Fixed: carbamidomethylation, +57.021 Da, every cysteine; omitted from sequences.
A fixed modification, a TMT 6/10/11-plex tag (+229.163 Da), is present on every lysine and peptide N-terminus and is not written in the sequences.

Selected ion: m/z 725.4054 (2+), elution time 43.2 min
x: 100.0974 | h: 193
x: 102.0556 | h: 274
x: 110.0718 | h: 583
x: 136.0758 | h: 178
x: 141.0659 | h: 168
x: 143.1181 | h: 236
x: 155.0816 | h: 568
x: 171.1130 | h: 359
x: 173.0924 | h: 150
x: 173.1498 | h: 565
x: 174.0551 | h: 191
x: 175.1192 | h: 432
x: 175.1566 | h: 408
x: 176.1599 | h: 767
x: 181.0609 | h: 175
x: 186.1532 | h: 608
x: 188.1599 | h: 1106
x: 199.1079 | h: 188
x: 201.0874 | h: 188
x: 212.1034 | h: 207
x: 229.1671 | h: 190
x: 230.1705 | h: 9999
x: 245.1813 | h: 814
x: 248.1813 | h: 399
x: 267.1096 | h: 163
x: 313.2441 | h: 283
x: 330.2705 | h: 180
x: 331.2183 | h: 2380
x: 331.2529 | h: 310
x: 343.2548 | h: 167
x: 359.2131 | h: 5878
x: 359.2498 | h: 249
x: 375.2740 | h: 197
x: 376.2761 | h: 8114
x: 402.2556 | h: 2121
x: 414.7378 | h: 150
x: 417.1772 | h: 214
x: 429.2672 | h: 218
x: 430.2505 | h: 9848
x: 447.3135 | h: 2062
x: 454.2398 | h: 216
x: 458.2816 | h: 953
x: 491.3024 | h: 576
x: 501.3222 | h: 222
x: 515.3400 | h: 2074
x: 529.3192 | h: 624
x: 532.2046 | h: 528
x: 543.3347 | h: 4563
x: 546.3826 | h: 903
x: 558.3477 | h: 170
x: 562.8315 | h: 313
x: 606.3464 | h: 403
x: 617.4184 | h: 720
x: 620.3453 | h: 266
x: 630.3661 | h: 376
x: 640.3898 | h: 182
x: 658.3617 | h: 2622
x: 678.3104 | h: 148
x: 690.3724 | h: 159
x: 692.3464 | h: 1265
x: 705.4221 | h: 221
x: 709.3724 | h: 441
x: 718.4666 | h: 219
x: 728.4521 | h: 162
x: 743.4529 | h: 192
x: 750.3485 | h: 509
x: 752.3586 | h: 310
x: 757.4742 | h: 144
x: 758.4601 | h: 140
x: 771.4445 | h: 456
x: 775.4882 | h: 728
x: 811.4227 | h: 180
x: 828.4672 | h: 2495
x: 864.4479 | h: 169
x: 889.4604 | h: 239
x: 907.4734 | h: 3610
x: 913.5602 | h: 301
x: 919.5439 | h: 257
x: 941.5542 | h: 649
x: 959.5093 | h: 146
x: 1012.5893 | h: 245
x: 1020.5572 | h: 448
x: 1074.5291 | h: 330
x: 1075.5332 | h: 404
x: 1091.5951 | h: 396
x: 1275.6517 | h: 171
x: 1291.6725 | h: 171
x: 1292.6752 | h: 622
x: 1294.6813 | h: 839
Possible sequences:
#1 EALPTW[Dioxidation]DK (prob. 90%)
PTMs: dioxidation on W6
Molecular formula: C60[13C]8H106N12[15N]2O20
Theoretical neutral mass: 1448.7917 Da
Mass error: +3.1 ppm
Bond coverage: 7 of 7
From protein: COP9 signalosome complex subunit 4 (Cops4, O88544)
Protein positions: 365-372
Protein's organism: Mus musculus
Neutral mass: 1448.796 Da
Stretches of unproven order: none
Assigned peaks: 230.1705 (intact tag); 430.2505 (b2); 376.2761 (y1); 359.2131 (b1); 543.3347 (b3); 907.4734 (y5); 331.2183 (a1); 402.2556 (a2); 515.3400 (a3); 692.3464 (y3-17); 491.3024 (y2); 532.2046 (int. PTW[Dioxidation]D); 1020.5572 (y6); 709.3724 (y3); 1075.5332 (b7 13C); 1091.5951 (y7); 171.1130 (int. PT-28); 1074.5291 (b7); 102.0556 (Imm-E); 359.2498 (y1-17); 889.4604 (y5-18); 454.2398 (y5^2); 417.1772 (int. PTW[Dioxidation]); 199.1079 (int. PT); 640.3898 (b4); 959.5093 (b6)

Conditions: The sample was taken from Mus musculus. The protease used was trypsin. Fragmentation by HCD; spectra measured on Q Exactive.